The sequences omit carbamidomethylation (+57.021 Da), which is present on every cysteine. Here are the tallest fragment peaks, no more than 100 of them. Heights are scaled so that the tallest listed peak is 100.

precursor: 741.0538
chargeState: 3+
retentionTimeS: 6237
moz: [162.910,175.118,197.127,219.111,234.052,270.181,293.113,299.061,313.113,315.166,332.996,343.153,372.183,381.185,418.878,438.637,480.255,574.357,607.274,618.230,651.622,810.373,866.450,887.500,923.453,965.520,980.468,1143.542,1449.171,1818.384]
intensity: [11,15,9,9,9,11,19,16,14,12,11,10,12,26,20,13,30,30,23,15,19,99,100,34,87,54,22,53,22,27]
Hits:
1. VGSHVTGGDIYGLVYENSLIK, very likely
Modified residues: none | Monoisotopic mass: 2220.1426 Da | Mass error: -1.4 ppm | Intensity explained: 63% | Observed mass: 2220.140 Da | Order not shown by the fragments: V1-H4, T6-D9, Y11-G12, Y15-E16, N17-K21
Peak labels:
- 270.18: GLV internal
- 293.11: YE internal
- 315.17: NSL internal
- 381.19: b4
- 480.26: b5
- 574.36: y5
- 810.37: b9
- 866.45: y7
- 923.45: b10
- 965.52: y8
- 1143.54: b12

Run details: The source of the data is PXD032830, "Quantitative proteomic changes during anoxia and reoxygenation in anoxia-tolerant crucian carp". Experimental condition: organism: Carassius carassius. Protease used: trypsin. These spectra were measured on Q Exactive.